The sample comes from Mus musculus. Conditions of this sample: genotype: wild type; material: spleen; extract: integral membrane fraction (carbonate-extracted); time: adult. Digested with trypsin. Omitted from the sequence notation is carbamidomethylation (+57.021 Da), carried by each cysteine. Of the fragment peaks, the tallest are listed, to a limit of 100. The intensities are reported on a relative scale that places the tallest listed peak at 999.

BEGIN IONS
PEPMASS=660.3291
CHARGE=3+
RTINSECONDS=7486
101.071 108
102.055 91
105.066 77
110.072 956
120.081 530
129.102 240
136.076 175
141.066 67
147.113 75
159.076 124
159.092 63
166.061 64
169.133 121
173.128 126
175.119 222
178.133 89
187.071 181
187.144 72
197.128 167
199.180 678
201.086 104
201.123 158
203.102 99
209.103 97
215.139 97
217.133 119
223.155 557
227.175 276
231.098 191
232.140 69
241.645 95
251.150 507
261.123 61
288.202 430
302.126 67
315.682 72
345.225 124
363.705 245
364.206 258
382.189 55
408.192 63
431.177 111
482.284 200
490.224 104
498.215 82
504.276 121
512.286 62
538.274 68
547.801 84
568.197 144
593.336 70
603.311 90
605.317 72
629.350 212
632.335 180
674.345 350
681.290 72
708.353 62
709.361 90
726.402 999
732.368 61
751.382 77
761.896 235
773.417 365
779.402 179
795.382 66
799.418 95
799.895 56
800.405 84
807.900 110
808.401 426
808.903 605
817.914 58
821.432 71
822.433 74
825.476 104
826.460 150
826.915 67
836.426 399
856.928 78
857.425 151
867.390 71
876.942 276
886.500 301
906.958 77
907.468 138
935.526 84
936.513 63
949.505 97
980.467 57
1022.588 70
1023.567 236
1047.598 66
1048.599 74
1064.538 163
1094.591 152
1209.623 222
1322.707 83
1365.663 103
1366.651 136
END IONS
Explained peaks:
- 175.12: y1 +R
- 288.20: y2 +L
- 504.28: y4 +TD
- 632.34: y5 +Q
- 779.40: y6 +F
- 836.43: y7 +G
- 949.51: y8 +L
- 1064.54: y9 +D
- 187.07: b2 +GE
- 159.08: a2
- 101.07: imm(Q)
- 102.06: imm(E)
- 120.08: imm(F)
Proposed peptide: GEAGSDVSLVDLGFQTDLR [0.99]
Mods: none; Elemental formula: C84H135N23O32; Calculated mass: 1977.9643 Da; Mass error: +0.6 ppm; Matched intensity: 16%; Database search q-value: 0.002; Source protein: Choline transporter-like protein 2 (Slc44a2, Q8BY89); Species: Mus musculus; Neutral mass: 1977.965 Da
Likely also present: HISCPLLILHAEDDPVVPFHLGR (4+, m/z 659.60): y2 232.14, b2 251.15, y3 345.23, y4 482.28, b4 498.22, y5 629.35, b6 708.35, y6 726.40, b7 821.43, y7 825.48, b9 1047.60